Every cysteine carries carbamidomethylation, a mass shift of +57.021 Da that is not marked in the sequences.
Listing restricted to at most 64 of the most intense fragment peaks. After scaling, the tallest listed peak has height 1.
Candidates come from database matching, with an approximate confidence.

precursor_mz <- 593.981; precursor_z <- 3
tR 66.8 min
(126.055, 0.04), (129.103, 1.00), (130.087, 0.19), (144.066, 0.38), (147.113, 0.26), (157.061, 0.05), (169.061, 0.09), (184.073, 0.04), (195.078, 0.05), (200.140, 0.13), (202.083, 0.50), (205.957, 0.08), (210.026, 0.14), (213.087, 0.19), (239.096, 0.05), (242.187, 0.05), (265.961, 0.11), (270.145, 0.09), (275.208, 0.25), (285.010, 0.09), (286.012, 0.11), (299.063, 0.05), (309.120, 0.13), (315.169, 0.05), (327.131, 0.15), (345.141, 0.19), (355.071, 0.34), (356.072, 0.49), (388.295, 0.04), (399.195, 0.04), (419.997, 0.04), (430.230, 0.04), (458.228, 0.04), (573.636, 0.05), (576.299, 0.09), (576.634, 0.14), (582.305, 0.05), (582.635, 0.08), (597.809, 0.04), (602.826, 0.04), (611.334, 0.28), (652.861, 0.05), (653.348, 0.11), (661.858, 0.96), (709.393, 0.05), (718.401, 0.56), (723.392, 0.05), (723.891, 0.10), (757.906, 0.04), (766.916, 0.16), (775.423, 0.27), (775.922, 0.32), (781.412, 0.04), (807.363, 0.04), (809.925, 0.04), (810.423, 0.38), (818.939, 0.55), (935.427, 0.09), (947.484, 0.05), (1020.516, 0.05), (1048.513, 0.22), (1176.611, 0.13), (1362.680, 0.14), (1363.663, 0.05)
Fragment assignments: 129.103 = y_1-H2O, 661.858 = y_10 2+, 718.401 = y_11 2+, 818.939 = y_13 2+, 202.083 = SN internal, 144.066 = b_1, 810.423 = y_13-NH3 2+, 775.922 = y_12 2+ M+1, 611.334 = y_9 2+, 775.423 = y_12 2+, 147.113 = y_1, 275.208 = y_2, 213.087 = b_2-H2O, 345.141 = b_3, 130.087 = y_1-NH3, 766.916 = y_12-NH3 2+, 327.131 = b_3-H2O, 653.348 = y_10-NH3 2+, 315.169 = SNI internal, 709.393 = y_11-H2O 2+, 242.187 = LK internal, 458.228 = b_4, 602.826 = y_9-NH3 2+, 184.073 = SN-H2O internal, 809.925 = y_13-H2O 2+, 388.295 = y_3, 430.230 = a_4
Match: (ac)-TSNITQERYEQLKK
P(correct): 0.99
Theoretical neutral mass: 1778.9163 Da
Share of listed intensity explained: 66%
Cleavages seen: 8 of 13
Taxon: Trypanosoma cruzi

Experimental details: Species in the dataset: Leishmania tarentolae and Trypanosoma cruzi strain CL Brener. Proteins were proteolysed with trypsin. The instrument used was Q Exactive.